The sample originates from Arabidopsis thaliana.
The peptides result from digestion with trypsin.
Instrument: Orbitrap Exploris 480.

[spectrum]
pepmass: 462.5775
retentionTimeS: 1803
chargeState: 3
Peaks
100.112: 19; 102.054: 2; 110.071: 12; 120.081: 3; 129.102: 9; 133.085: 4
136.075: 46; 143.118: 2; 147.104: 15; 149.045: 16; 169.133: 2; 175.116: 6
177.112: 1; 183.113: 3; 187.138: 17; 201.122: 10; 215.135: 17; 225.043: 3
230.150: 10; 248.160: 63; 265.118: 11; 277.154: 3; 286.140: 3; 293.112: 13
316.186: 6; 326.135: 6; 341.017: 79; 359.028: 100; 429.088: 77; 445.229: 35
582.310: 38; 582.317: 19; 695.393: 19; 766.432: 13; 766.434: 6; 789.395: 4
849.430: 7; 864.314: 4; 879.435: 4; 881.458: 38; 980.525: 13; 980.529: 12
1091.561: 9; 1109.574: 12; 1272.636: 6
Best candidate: IYEVDALHGGGVR [0.99]
Modified residues: none | Calculated monoisotopic mass: 1384.7099 Da | Precursor mass error: +0.5 ppm | Share of listed intensity explained: 27% | Bond coverage: 7 of 12 | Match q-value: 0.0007 | Residues the ladder does not order: H8-R13
Matched peaks:
| m/z | ion |
|---|---|
| 102.054 | E immonium |
| 110.071 | H immonium |
| 136.075 | Y immonium |
| 277.154 | b2 |
| 286.140 | internal VDA |
| 582.310 | y6 |
| 695.393 | y7 |
| 766.432 | y8 |
| 881.458 | y9 |
| 980.529 | y10 |
| 1091.561 | y11-H2O |
| 1109.574 | y11 |
| 1272.636 | y12 |